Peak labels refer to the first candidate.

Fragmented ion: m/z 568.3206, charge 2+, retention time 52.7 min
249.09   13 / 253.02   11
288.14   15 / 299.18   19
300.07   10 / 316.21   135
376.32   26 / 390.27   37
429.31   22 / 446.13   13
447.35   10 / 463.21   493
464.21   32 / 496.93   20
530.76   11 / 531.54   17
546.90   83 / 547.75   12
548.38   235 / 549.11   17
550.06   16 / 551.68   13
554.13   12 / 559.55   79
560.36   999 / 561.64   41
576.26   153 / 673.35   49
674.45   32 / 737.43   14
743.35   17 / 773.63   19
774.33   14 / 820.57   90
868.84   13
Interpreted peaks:
376.32  y1+ +K[TMT6plex]
560.36  y3+ +PS
820.57  y5+ +FI
316.21  b2+ +WE
463.21  b3+ +F
576.26  b4+ +I
673.35  b5+ +P
548.38  a4+
559.55  parent-H2O++
464.21  b3+ 13C
Peptide call: WEFIPSK[TMT6plex] [0.98]
PTMs: a TMT 6/10/11-plex tag on K7; Elemental formula: C53[13C]4H83N10[15N]O13; Calculated monoisotopic mass: 1134.6276 Da; Precursor mass error: -0.9 ppm; Matched intensity: 82%; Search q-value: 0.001; Protein match: V-type proton ATPase catalytic subunit A (Atp6v1a, P50516); Organism: Mus musculus; Neutral mass: 1134.627 Da; Residues the ladder does not order: W1-E2

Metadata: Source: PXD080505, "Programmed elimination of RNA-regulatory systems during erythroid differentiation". Species listed for the study: Homo sapiens and Mus musculus. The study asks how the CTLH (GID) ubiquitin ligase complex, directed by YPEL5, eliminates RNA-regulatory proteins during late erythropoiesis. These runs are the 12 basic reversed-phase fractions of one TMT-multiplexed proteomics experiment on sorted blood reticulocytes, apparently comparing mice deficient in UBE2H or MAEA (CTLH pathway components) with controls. The proteins had been digested by trypsin. Ion dissociation was performed by CID. Low-resolution MS/MS; allow 0.5 m/z on fragment masses.